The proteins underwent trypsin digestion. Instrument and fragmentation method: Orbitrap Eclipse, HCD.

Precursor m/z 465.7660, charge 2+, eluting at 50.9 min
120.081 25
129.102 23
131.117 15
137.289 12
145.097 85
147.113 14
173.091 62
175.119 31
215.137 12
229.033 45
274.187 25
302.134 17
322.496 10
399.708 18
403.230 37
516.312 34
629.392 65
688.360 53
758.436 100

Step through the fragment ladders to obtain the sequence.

The precursor at m/z 465.7660, charge 2+, has a neutral mass of 929.517 Da.

y ions: C-terminus first, starting mass water plus a proton (19.018):
y1 175.119: +156.101 = R
y2 274.187: +99.068 = V
y3 403.230: +129.043 = E
y4 516.312: +113.082 = L/I
y5 629.392: +113.080 = L/I
y6 758.436: +129.044 = E
Delta mass, final y ion to intact peptide (MH+): 172.09 = perhaps A + T (order unknown)

b series, N-terminal end first, starting from the mass of a proton (1.007):
b2 173.091: +172.084 = perhaps A + T (order unknown)
b3 302.134: +129.043 = E

Combined: {172.084}ELLEVR. These steps give only the mass of each gap. Leu and Ile weigh the same, so both are written L.

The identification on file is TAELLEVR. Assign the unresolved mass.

The gap of 172.084 is TA, calculated 172.085.
Calculated mass 929.518 Da; observed 929.517 Da.

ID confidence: near certain, 99%
Fragment assignments:
ion	m/z
a2	145.097
b2	173.091
y1	175.119
y2	274.187
b3	302.134
y3	403.230
y4	516.312
y5	629.392
y6	758.436